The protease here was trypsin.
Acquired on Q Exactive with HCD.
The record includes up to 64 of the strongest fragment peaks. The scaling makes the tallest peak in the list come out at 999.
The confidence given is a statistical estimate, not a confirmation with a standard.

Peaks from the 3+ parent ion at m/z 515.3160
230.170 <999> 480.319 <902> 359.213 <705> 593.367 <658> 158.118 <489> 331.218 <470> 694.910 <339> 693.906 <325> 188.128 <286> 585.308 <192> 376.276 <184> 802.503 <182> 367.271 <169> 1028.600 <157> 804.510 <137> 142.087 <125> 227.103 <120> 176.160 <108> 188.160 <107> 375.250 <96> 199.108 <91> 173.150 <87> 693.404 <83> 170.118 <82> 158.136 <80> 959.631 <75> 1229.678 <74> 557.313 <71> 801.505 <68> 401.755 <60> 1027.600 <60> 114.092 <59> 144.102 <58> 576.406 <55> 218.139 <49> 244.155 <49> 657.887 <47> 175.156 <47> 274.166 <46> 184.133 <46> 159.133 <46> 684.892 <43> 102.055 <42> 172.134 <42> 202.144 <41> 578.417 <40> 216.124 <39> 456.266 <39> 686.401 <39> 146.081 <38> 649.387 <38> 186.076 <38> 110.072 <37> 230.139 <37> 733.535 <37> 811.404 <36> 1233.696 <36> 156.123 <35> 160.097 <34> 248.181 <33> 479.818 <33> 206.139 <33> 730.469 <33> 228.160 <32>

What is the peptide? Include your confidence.
[TMT6plex]-EPEPEK[TMT6plex]K[TMT6plex] (fairly confident, 95%)

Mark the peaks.
E immonium 102.055 | cleaved tag 230.170 | a1 331.218 | b1 359.213 | y2++ 367.271 | y1 376.276 | b2 456.266 | y4++ 480.319 | a3 557.313 | b3 585.308 | y6++ 593.367 | y2 733.535 | b5 811.404 | y4 959.631

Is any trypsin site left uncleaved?
The enzyme failed to cut after K6, giving a count of 1.